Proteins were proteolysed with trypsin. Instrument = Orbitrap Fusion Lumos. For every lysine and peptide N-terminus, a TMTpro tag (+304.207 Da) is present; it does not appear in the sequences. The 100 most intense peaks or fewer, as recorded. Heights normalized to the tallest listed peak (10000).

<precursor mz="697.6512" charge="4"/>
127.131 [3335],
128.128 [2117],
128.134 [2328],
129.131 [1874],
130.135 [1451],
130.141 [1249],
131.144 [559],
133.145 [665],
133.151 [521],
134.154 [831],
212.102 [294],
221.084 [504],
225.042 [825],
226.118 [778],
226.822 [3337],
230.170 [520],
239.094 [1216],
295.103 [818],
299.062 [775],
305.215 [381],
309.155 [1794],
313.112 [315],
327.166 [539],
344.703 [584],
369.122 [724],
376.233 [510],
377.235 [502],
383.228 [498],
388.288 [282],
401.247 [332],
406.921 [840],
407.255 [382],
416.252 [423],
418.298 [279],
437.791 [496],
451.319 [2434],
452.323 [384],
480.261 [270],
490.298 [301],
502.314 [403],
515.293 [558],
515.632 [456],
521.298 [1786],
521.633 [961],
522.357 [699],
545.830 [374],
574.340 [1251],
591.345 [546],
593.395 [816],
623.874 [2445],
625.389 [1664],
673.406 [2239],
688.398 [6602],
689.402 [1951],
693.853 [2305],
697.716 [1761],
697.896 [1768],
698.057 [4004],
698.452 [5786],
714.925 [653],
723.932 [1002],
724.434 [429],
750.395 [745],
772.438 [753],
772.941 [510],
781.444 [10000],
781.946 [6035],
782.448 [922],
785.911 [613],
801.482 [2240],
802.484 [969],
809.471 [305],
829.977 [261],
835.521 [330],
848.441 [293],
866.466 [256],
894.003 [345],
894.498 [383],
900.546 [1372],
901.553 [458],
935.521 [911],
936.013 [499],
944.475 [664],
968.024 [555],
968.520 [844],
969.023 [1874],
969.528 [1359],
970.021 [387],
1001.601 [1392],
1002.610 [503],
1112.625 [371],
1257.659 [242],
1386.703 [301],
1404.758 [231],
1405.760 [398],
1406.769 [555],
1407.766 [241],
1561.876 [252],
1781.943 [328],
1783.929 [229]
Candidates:
* KHESGVVTDPQTVLPTTTLR (near certain)
Modifications: only the fixed ones
Molecular formula: C110[13C]14H209N29[15N]4O38
Precursor error: -1.1 ppm
Explained intensity: 60%
Bond coverage: 15 of 19
Assigned peaks: reporter at 127.13, reporter at 128.13, reporter at 128.13, reporter at 129.13, reporter at 130.14, reporter at 130.14, reporter at 131.14, reporter at 133.15, reporter at 133.15, reporter at 134.15, int PQ at 226.12, whole tag at 305.22, int PQT-H2O at 309.16, int PQT at 327.17, y6²⁺ at 344.70, b5³⁺ at 383.23, y7²⁺ at 401.25, b6³⁺ at 416.25, b2²⁺ at 437.79, y4 at 490.30, b3²⁺ at 502.31, b9³⁺ at 521.30, b9³⁺ M+1 at 521.63, b4²⁺ at 545.83, b5²⁺ at 574.34, y5 at 591.35, b6²⁺ at 623.87, b7²⁺ at 673.41, y6 at 688.40, y6 M+1 at 689.40, b8-H2O²⁺ at 714.93, b8²⁺ at 723.93, b8²⁺ M+1 at 724.43, b9-H2O²⁺ at 772.44, b9-H2O²⁺ M+1 at 772.94, b9²⁺ at 781.44, b9²⁺ M+1 at 781.95, b9²⁺ M+2 at 782.45, y7 at 801.48, y7 M+1 at 802.48, b10²⁺ at 829.98, b11²⁺ at 894.00, b11²⁺ M+1 at 894.50, y8 at 900.55, y8 M+1 at 901.55, b12-H2O²⁺ at 935.52, y9 at 1001.60, y9 M+1 at 1002.61, y10-NH3 at 1112.63, b9 at 1561.88
Likely also present: RYYLGNADEIAAK/3 at m/z 698.06, with y1 at 451.32, y2 at 522.36, y3 at 593.40, y5 at 835.52, b8 at 1257.66, b9 at 1386.70